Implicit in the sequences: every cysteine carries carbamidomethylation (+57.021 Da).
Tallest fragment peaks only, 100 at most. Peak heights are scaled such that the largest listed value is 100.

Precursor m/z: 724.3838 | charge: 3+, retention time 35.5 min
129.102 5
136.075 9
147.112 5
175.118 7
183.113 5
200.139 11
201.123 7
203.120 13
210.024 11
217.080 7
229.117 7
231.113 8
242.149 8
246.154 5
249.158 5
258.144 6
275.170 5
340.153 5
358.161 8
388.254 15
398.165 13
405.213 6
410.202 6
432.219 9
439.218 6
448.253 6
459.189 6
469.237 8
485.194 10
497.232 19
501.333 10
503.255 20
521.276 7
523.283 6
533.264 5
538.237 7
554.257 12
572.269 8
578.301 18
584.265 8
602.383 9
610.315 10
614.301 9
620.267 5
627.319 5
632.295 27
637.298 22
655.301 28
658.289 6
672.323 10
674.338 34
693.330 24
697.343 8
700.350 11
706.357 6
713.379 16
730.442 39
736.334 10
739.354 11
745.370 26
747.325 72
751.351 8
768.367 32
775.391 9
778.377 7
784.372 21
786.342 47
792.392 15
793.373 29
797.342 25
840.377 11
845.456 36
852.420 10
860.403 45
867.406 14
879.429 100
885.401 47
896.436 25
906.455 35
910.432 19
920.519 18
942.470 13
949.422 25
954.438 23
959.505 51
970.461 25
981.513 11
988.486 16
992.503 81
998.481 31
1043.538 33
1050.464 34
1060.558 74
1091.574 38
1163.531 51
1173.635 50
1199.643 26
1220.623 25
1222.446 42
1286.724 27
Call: MVASPDGQVIITNDGATILQK 99%
PTMs: none | Monoisotopic mass: 2170.1304 Da | Precursor error: -0.4 ppm | Intensity explained: 30% | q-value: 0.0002 | Source protein: T-complex protein 1 subunit delta (PPAR00522_LOCUS16894, A0A7S0VJK2) | Position in protein: 47-67 | Residues the ladder does not order: M1-V2, A3-G7, G15-A16
Fragment assignments:
| m/z | ion |
|---|---|
| 147.112 | y1 |
| 275.170 | y2 |
| 388.254 | y3 |
| 501.333 | y4 |
| 602.383 | y5 |
| 730.442 | y7 |
| 845.456 | y8 |
| 959.505 | y9 |
| 1060.558 | y10 |
| 1173.635 | y11 |
| 1286.724 | y12 |
| 231.113 | b2 |
| 658.289 | b7 |
| 786.342 | b8 |
| 885.401 | b9 |
| 998.481 | b10 |
| 129.102 | y1-H2O |
| 258.144 | y2-NH3 |
| 942.470 | y9-NH3 |
| 1043.538 | y10-NH3 |
| 867.406 | b9-H2O |
| 203.120 | a2 |
| 398.165 | int. PDGQ |
| 497.232 | int. PDGQV |
| 610.315 | int. PDGQVI |

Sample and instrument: Source species: Polytomella sp. SAG 198.80. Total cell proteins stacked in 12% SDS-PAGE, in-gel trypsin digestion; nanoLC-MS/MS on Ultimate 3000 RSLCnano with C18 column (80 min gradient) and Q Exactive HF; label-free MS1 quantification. Sample conditions: strain: SAG 198.80; material: cells; medium: HBP medium with butyrate (1 gC/L); time: exponential growth phase. The proteins underwent trypsin digestion. Spectra were acquired on Q Exactive HF.